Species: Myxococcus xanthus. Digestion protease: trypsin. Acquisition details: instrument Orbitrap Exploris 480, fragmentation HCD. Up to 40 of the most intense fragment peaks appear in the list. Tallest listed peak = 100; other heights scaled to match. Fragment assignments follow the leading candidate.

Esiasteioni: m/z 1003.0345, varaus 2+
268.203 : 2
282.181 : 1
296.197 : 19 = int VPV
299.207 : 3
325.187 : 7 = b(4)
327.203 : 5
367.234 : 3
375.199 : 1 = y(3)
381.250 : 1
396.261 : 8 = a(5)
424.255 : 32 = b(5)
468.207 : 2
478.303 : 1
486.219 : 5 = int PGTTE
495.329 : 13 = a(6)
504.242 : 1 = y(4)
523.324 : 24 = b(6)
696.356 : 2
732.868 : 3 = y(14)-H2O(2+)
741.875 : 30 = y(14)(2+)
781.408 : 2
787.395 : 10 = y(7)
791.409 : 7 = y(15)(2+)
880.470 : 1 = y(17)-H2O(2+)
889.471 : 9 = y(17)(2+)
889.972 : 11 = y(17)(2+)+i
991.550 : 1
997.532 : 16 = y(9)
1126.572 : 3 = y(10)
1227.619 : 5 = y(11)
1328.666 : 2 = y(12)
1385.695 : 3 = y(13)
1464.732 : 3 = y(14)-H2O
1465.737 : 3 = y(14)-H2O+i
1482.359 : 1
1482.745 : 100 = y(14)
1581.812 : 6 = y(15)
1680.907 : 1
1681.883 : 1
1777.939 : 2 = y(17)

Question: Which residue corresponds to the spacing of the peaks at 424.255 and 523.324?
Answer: Measured gap 99.069 versus residue mass 99.068: a match to valine (V).

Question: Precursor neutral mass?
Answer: The calculation (m/z − 1.00728) × 2 returns 2004.054 Da.

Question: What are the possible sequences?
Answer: AGVPVVPGTTEPIPSVEEAR
Estimated confidence: 99%

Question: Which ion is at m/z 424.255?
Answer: m/z 424.255 is b(5): the first 5 residues (AGVPV), charge 1+.

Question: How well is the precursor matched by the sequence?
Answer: Theoretical m/z 1003.0337; mass error +0.8 ppm.

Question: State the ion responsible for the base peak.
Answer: The m/z 1482.745 peak is y(14), meaning the last 14 residues (PGTTEPIPSVEEAR), charge 1+.

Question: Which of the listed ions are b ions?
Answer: b4, b5 and b6.